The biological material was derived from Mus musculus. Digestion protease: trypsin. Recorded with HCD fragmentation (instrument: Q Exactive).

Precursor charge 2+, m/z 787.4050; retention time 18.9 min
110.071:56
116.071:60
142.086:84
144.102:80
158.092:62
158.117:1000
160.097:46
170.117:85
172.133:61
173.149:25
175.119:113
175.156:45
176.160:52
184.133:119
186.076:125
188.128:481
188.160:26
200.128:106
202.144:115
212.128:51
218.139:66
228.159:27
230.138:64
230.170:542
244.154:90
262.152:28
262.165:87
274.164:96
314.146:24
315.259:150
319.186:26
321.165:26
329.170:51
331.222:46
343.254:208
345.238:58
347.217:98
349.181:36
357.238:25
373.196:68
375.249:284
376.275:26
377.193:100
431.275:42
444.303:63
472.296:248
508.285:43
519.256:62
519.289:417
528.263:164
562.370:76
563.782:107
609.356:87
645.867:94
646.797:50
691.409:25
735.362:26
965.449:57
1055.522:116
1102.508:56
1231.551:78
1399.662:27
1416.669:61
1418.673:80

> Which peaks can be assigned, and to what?
175.119 y1, 262.152 y2, 349.181 y3, 519.289 y5, 735.362 y7, 965.449 y9, 1102.508 y10, 1231.551 y11, 343.254 b1, 472.296 b2, 609.356 b3, 1055.522 b7, 528.263 b7²⁺, 563.782 b8²⁺, 158.092 y1-NH3, 519.256 b7-H2O²⁺, 315.259 a1, 444.303 a2, 110.071 imm H, 230.170 cleaved tag

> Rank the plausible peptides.
[TMT6plex]-IEHTETDAVSSR
How sure: secure, 99%

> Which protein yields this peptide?
Mechanosensitive cation channel TMEM63B (Tmem63b, Q3TWI9), residues 743 to 754.

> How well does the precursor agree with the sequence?
Calculated m/z: 787.4046; error: +0.5 ppm.

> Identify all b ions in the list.
b1, b2, b3, b7 and b8.